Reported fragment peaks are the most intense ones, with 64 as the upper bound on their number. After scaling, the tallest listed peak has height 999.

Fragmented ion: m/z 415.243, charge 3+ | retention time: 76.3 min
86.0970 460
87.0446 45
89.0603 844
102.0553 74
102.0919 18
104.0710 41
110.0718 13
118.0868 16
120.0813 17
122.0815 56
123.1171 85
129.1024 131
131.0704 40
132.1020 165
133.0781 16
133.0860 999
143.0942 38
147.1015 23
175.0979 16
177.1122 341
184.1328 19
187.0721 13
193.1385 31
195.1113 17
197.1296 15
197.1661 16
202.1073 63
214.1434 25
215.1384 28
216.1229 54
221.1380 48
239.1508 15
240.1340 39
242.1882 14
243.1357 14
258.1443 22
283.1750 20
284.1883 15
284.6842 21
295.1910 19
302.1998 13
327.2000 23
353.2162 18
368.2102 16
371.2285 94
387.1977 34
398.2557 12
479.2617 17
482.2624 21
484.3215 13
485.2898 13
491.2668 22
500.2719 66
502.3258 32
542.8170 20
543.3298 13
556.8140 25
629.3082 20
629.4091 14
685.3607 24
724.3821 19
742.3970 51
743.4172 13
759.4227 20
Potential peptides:
#1 KEIEELKELL, near certain, 99%
Modifications: none | Molecular formula: C56H98N12O19 | Calculated mass: 1242.7071 Da | Explained intensity: 32% | Bonds covered: 6 of 9 | Protein: Nuclear autoantigenic sperm protein (NASP, P49321) | Observed mass: 1242.707 Da | Residues the ladder does not order: K1-E2, K7-L9
Ion assignments: 86.0970 [Imm-L/I]; 102.0553 [Imm-E]; 132.1020 [y1+]; 177.1122 [b3-H2O++]; 240.1340 [b2-H2O+]; 258.1443 [b2+]; 353.2162 [b3-H2O+]; 371.2285 [b3+]; 482.2624 [b4-H2O+]; 491.2668 [b8-H2O++]; 500.2719 [b4+]; 502.3258 [y4+]; 556.8140 [b9++]; 629.3082 [b5+]; 724.3821 [b6-H2O+]; 742.3970 [b6+]

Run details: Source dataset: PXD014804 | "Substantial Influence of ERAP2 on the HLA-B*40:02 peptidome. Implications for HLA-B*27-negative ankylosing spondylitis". Organism: Homo sapiens. Recorded for this sample: strain: HMy2.C1R transfected with HLA-B*40:02; material: B lymphoblastoid cells; extract: HLA class I-bound peptides (W6/32 immunoaffinity, acid elution). Was there a digestion step? No, the peptides were measured without protease treatment. MS instrument: Q Exactive | fragmentation: HCD.